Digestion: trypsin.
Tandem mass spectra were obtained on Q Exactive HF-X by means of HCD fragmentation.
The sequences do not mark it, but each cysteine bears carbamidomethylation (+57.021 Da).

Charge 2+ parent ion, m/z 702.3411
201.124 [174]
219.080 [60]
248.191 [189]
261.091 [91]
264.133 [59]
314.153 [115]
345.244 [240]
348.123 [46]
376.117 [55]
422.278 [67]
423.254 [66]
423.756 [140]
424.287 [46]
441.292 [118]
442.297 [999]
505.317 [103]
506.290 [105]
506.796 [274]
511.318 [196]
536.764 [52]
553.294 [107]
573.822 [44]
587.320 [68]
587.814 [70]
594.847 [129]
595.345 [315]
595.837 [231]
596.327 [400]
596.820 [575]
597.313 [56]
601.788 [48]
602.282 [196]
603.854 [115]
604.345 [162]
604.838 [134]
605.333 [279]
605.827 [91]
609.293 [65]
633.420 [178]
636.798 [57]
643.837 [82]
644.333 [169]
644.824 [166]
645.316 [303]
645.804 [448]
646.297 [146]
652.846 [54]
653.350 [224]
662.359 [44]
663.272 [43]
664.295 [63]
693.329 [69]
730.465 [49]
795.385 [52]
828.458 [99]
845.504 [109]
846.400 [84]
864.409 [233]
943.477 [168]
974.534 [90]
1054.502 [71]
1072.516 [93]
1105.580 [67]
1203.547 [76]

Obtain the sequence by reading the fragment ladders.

Precursor m/z 702.3411 at 2+ works out to 1402.668 Da neutral mass.

y-ion series, C-terminus onward, starting at 19.018 (water plus a proton):
y ion 248.191: +229.173 = a gap, left open
y ion 345.244: +97.053 = P
y ion 442.297: +97.053 = P
y ion 609.293: +166.996 = S(+79.97)
y ion 828.458: +219.165 = a gap, left open
y ion 943.477: +115.019 = D
y ion 1072.516: +129.039 = E
y ion 1203.547: +131.031 = M
From: last y ion; to: whole peptide (MH+); difference: 200.13 = a gap consistent with L/I + S, or T + V

b ladder, starting at 1.007 for a proton, read from the N-terminus:
b2 201.124: +200.117 = a gap consistent with L/I + S, or T + V
b ion 663.272: +462.148 = a gap, left open
b ion 795.385: +132.113 = K(+4.03)

Across the two ladders, b 663.272 to the complement of y 828.458: 87.05 = S

These steps get as far as [gap 200.117]MEDSK[+4.0251]S[+79.9663]PP[gap 229.173], leaving the gaps open.

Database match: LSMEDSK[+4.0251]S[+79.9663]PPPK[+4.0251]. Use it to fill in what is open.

LS weighs 200.116, for the gap of 200.117.
PK[+4.0251] weighs 229.173, for the gap of 229.173.
Whole peptide: calculated 1402.665 Da, measured 1402.668.

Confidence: 99%
Identified fragments:
mz,ion
201.124,b2
219.080,internal SM
248.191,y2
261.091,internal ME
314.153,b3-H2O
345.244,y3
348.123,internal SME
376.117,internal MED
423.254,y8-H3PO4^2+
424.287,y4-H2O
442.297,y4
511.318,y5-H3PO4
536.764,y9^2+
553.294,y10-H3PO4^2+
602.282,y10^2+
609.293,y5
636.798,y11-H2O^2+
645.804,y11^2+
653.350,p-H3PO4^2+
663.272,b6
693.329,p-H2O^2+
730.465,y7-H3PO4
795.385,b7
828.458,y7
845.504,y8-H3PO4
864.409,b8-H3PO4
943.477,y8
974.534,y9-H3PO4
1054.502,y9-H2O
1072.516,y9
1105.580,y10-H3PO4
1203.547,y10